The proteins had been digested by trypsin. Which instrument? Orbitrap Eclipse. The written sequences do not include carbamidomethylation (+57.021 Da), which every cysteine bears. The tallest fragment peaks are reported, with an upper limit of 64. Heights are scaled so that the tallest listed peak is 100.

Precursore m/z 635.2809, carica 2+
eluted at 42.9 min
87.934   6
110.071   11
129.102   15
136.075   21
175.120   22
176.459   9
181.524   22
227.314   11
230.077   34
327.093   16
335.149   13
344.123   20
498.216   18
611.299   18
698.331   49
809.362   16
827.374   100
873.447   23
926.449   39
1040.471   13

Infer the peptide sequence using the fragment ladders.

The precursor's neutral mass is 1268.547 Da, given m/z 635.2809 and charge 2+.

y ladder as read from the C-terminus, with water plus a proton (19.018) as the base:
y1 175.120: +156.102 = R
y2 335.149: +160.029 = C(+57.02)
y3 498.216: +163.067 = Y
y4 611.299: +113.083 = L/I
y5 698.331: +87.032 = S
y6 827.374: +129.043 = E
y7 926.449: +99.075 = V
Gap between the last y ion and the whole peptide (MH+): 343.11 = a gap of unknown composition

b series, N-terminal residue first, counted from a proton (1.007):
b2 230.077: +229.070 = a gap that could be D + N
b3 344.123: +114.046 = N

Partial sequence: [229.070 Da]NVESLYCR. Any L could be I.

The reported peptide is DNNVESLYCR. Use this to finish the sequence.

Gap 229.070 -> DN (229.070)
Peptide mass: 1268.546 Da (calculated).

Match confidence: almost certain
Fragment assignments:
y1: 175.120
y2: 335.149
y3: 498.216
y4: 611.299
y5: 698.331
y6: 827.374
y7: 926.449
b2: 230.077
b3: 344.123
y6-18: 809.362
b3-17: 327.093
Imm-Y: 136.075